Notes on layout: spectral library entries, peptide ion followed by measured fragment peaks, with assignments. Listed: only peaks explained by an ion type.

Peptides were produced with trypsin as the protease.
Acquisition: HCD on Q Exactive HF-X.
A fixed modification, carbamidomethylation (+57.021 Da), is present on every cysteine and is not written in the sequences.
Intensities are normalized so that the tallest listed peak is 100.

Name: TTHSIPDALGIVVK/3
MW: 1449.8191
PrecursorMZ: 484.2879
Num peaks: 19
110.073 9 imm H
129.104 36 y1-H2O
130.088 24 y1-NH3
147.115 50 y1
246.185 30 y2
340.166 10 b3
345.254 20 y3
409.189 24 b4-H2O
427.199 20 b4
456.289 14 y9(2+)
458.339 9 y4
515.362 100 y5
522.274 47 b5-H2O
540.284 28 b5
628.447 26 y6
699.487 14 y7
752.365 12 b7
805.393 10 b8-H2O
814.515 10 y8
Assignment confidence: high, 99%